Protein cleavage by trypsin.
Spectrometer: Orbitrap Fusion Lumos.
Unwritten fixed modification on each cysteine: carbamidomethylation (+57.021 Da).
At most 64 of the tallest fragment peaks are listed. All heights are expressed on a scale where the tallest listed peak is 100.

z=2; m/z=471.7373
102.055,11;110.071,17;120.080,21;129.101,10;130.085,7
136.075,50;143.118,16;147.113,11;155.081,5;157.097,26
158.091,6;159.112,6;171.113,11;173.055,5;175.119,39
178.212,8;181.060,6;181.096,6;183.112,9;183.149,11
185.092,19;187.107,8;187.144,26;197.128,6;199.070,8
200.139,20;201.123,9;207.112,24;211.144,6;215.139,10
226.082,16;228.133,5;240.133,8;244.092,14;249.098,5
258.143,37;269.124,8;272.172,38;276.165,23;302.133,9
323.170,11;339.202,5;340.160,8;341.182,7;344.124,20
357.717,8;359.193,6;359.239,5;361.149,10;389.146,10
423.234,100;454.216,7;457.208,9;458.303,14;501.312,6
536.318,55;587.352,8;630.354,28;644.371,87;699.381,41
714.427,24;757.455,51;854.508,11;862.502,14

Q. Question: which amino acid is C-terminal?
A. Residue: arginine (R).

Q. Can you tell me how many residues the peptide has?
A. Residue count: 7.

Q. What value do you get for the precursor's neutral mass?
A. Neutral mass: 941.460 Da; formula: (m/z − 1.00728) × 2.

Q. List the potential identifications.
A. ENYLFTR
Confidence: 99%
Other candidates: -

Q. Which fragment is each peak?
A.
m/z 102.055: a1
m/z 120.080: Imm-F
m/z 136.075: Imm-Y
m/z 158.091: y1-NH3
m/z 175.119: y1
m/z 226.082: b2-H2O
m/z 244.092: b2
m/z 276.165: y2
m/z 389.146: b3-H2O
m/z 423.234: y3
m/z 536.318: y4
m/z 699.381: y5

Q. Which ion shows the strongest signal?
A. The peak at m/z 423.234 is y3: the last 3 residues (FTR), charge 1+.

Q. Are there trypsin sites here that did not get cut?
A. None were missed.

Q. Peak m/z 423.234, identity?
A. m/z 423.234 is identified as y3, representing the last 3 residues (FTR), charge 1+.

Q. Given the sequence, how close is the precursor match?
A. The m/z should be 471.7376 in theory, so the error is -0.7 ppm.